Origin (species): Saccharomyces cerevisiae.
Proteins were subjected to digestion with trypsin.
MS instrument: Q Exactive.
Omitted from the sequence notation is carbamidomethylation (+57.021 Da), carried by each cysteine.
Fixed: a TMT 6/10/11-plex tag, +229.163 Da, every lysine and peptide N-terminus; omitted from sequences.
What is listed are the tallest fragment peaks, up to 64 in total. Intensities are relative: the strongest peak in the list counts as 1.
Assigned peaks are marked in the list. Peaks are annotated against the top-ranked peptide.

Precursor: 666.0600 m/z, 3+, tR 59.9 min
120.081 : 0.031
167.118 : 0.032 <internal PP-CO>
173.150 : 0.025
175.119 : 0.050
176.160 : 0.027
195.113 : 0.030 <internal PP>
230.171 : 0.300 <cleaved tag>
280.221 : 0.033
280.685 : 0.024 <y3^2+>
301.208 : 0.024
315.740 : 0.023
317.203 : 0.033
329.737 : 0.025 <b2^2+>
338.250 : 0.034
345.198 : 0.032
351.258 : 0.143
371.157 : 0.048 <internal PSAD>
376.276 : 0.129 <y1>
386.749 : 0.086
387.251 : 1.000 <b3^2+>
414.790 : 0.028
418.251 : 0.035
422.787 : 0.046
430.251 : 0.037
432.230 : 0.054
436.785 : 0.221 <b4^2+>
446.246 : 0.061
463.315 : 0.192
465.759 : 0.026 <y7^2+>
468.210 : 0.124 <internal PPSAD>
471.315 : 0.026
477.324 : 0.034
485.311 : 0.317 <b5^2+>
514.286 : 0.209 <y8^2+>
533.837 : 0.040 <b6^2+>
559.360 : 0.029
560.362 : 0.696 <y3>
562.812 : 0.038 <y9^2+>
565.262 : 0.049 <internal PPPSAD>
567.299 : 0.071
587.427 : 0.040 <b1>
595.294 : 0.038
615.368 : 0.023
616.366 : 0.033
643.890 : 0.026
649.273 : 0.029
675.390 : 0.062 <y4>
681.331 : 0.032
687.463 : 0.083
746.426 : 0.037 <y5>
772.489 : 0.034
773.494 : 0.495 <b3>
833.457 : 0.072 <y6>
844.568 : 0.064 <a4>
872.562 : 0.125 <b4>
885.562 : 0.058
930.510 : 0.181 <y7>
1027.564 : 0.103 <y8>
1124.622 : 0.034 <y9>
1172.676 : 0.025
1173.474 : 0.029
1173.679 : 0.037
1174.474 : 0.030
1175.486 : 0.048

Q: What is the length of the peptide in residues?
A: The peptide has 13 residues.

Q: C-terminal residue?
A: Lysine, symbol K.

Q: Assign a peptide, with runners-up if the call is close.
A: KADVPPPSADPSK
Assignment confidence: confident, 99%
Other possibilities: nothing close

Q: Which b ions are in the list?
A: b1, b2, b3, b4, b5 and b6.

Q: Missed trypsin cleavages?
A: Yes; the enzyme missed 1, after K1.

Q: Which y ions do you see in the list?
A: y1, y3, y4, y5, y6, y7, y8 and y9.